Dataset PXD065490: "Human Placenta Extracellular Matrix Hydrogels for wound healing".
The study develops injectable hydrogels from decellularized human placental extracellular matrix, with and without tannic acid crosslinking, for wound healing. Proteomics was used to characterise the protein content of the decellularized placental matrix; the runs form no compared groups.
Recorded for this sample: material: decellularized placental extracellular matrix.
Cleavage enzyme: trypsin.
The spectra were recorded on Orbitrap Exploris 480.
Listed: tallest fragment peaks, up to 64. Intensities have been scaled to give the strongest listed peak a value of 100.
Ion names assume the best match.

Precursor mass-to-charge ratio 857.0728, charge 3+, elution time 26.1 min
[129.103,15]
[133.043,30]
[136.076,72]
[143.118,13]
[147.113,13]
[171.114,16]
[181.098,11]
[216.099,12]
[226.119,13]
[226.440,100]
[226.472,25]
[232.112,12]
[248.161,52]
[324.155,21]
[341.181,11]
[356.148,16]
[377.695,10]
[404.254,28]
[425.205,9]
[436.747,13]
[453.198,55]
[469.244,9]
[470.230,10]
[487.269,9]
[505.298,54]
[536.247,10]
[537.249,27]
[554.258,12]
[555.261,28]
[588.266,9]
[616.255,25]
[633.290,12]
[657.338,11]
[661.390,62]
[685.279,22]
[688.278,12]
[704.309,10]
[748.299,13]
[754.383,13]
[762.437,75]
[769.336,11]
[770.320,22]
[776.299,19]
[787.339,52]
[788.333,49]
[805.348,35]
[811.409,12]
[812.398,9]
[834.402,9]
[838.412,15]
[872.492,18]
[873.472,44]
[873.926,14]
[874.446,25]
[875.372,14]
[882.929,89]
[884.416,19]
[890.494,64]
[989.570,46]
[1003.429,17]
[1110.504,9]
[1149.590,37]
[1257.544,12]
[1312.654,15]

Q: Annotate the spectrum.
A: 129.10: y1-H2O, 133.04: Imm-C(cam), 136.08: Imm-Y, 143.12: a2, 147.11: y1, 171.11: b2, 216.10: int(TN), 248.16: y2, 324.16: int(PPE), 356.15: int(PEE), 404.25: y4, 425.21: int(TPPE), 436.75: y9-H2O++, 453.20: int(PPEE), 469.24: b5-H2O, 470.23: b5-NH3, 505.30: y5, 661.39: y7, 704.31: b7, 762.44: y8, 776.30: int(PPEEYC(cam)), 787.34: b8-H2O, 788.33: b8-NH3, 805.35: b8, 834.40: y15++, 872.49: y9-H2O, 873.47: y9-NH3, 873.93: y16-H2O++, 882.93: y16++, 890.49: y9, 989.57: y10, 1110.50: b11-H2O, 1149.59: y11, 1257.54: b12, 1312.65: y12

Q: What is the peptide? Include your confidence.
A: VATNTC(cam)GTPPEEYC(cam)VQTGVTGVTK
Confidence: 99%

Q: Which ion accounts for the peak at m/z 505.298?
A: The peak at m/z 505.298 is the ion y5, which here means the last 5 residues (TGVTK), charge 1+.